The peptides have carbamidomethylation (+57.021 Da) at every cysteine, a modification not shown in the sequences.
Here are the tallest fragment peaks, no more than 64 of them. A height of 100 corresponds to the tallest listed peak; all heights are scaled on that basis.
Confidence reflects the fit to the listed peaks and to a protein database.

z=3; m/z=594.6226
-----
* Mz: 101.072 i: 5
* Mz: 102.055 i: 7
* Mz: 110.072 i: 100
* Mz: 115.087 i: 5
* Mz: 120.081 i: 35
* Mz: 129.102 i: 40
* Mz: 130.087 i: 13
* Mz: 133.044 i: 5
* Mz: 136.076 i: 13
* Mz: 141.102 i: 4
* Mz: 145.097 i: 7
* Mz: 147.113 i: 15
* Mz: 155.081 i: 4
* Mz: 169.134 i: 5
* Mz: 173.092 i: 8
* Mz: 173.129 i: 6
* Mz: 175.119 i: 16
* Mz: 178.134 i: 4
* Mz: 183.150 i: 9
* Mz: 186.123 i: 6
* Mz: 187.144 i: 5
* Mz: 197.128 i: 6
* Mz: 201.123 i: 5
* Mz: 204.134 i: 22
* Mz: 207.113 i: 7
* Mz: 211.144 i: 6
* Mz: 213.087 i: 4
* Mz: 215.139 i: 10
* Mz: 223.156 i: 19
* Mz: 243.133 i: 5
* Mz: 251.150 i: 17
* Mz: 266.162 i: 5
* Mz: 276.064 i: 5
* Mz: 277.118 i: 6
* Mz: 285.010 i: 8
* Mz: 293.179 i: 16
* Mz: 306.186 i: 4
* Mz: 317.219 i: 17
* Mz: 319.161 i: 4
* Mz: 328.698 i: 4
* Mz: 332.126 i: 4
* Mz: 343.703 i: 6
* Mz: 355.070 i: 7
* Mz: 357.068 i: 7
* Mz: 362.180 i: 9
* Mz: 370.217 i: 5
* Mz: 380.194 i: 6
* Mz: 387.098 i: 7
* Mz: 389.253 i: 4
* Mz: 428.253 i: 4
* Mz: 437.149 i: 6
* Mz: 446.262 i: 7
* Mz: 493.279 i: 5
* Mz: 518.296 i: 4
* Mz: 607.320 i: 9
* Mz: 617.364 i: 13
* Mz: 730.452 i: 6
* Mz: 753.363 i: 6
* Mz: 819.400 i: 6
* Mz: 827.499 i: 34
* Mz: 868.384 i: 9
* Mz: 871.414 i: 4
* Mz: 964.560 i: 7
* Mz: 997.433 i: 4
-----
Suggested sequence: HKSFLTAEDCFELGK
Posterior probability: 0.99
Modified residues: only the fixed ones
Chemical formula: C79H120N20O25S
Monoisotopic mass: 1780.8454 Da
Share of listed intensity explained: 45%
Bonds covered: 8 of 14
Observed mass: 1780.846 Da
Peak assignments: E immonium 102.055 | H immonium 110.072 | F immonium 120.081 | y1-H2O 129.102 | y1-NH3 130.087 | C(cam) immonium 133.044 | y1 147.113 | y2-H2O 186.123 | y2 204.134 | b2 266.162 | y3 317.219 | y4-H2O 428.253 | int. CFE 437.149 | y4 446.262 | y6 753.363 | y7 868.384 | y8 997.433

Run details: The origin of the sample is Homo sapiens. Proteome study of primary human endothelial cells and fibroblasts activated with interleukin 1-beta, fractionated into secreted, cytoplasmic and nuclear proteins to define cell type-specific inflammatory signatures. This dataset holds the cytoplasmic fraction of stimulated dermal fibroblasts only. The peptides come from proteins digested with trypsin. Fragmented by HCD.